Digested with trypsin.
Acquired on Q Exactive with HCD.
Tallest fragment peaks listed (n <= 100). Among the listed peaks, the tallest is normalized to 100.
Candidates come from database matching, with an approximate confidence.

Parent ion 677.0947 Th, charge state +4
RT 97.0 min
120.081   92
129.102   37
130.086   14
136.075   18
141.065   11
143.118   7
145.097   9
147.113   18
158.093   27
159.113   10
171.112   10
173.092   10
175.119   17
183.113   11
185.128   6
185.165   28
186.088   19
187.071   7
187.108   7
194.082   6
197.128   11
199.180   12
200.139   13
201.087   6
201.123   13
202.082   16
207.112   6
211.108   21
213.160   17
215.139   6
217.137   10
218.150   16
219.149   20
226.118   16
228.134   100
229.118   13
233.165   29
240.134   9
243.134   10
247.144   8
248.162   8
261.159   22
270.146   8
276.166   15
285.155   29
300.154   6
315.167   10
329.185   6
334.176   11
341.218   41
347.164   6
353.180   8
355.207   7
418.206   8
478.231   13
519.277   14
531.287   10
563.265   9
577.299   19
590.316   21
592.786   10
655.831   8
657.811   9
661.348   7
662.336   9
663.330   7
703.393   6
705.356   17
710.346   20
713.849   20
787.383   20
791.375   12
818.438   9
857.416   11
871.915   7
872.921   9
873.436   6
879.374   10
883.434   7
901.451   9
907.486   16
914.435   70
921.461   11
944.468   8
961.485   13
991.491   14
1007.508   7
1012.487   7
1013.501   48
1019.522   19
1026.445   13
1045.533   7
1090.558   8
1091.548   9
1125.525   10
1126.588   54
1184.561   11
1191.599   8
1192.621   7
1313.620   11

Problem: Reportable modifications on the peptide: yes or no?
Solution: No, nothing to report.

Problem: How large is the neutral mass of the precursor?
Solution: Take the m/z, subtract 1.00728, multiply what remains by 4, and you get 2704.350 Da.

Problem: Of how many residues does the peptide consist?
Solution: It has 23 residues.

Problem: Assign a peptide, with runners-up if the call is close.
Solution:
1. KEGYVQISNIFLETAENEREHAK, probability 99%

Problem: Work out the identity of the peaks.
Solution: 120.081 (imm. F); 129.102 (y1-H2O); 130.086 (y1-NH3); 136.075 (imm. Y); 147.113 (y1); 200.139 (y2-H2O); 201.123 (y2-NH3); 218.150 (y2); 240.134 (b2-H2O); 315.167 (b3); 341.218 (int(VQI)); 353.180 (b6++); 355.207 (y3); 478.231 (b4); 577.299 (b5); 592.786 (y10++); 705.356 (b6); 710.346 (y18+++); 713.849 (y12++); 787.383 (y13++); 818.438 (b7); 883.434 (y7); 944.468 (y16++); 1012.487 (y8); 1019.522 (b9); 1184.561 (y10); 1313.620 (y11)

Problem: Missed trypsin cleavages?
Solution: Yes, 2; the enzyme did not cut after K1 and R19.

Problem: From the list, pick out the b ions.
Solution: b3, b4, b5, b6, b7 and b9.

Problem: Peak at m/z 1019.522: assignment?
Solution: The identity of the m/z 1019.522 peak is b9: the first 9 residues (KEGYVQISN), charge 1+.

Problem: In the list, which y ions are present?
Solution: y1, y2, y3, y7, y8, y10, y11, y12, y13, y16 and y18.